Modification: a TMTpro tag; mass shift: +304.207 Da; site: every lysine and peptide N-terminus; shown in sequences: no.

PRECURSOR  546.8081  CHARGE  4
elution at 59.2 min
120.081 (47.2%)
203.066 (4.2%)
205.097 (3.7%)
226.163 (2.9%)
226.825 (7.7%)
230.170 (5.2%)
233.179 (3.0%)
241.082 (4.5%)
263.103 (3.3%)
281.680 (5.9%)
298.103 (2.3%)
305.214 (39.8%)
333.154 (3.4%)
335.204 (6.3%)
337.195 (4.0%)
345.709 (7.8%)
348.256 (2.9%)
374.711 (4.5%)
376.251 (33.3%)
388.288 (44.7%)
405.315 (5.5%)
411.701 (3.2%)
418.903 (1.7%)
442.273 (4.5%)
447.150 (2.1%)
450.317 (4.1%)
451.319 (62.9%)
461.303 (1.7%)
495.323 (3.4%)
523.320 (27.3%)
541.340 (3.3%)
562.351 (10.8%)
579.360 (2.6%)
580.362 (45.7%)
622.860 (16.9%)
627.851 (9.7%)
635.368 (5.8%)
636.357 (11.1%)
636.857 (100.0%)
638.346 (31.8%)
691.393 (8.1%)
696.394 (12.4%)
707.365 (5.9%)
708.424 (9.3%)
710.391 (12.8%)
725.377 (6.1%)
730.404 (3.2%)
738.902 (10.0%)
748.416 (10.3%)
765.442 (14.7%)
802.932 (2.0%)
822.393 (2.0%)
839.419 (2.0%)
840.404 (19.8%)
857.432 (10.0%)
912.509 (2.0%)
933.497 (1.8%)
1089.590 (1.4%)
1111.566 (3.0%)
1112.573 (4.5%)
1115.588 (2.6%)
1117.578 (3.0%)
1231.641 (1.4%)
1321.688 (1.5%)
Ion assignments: [(451.32, "y1 +K"), (226.16, "y1^2+"), (580.36, "y2 +E"), (708.42, "y3 +Q"), (765.44, "y4 +G"), (912.51, "y5 +F"), (376.25, "b1 +A"), (523.32, "b2 +F"), (638.35, "b3 +D"), (725.38, "b4 +S"), (840.40, "b5 +D"), (636.86, "b6^2+ +K"), (710.39, "b7^2+ +F"), (738.90, "b8^2+ +G"), (802.93, "b9^2+ +Q"), (562.35, "y2-18"), (281.68, "y2-18^2+"), (691.39, "y3-17"), (345.71, "y3-18^2+"), (748.42, "y4-17"), (374.71, "y4-17^2+"), (707.37, "b4-18"), (822.39, "b5-18"), (627.85, "b6-18^2+"), (348.26, "a1"), (495.32, "a2"), (203.07, "int DS"), (205.10, "int FG"), (263.10, "int FD"), (333.15, "int FGQ"), (635.37, "int SDK"), (120.08, "imm F"), (305.21, "tag ion")]
Possible sequences:
#1 AFDSDKFGQEK, probability 99%
PTMs: only the fixed ones
Monoisotopic mass: 2183.2044 Da
Bonds covered: 10 of 10
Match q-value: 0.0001
From protein: Acetyl-CoA acyltransferase (Bd1835, Q6MM13)
Position in protein: 366-376

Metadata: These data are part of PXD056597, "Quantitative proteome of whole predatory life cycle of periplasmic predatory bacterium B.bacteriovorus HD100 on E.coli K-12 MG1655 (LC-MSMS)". Sample from Bdellovibrio bacteriovorus HD100. Sample details: strain: HD100 and K-12 MG1655; material: cell pellet; genotype: wild type; medium: Ca/HEPES buffer. The protease used was trypsin. The instrument was Orbitrap Fusion Lumos.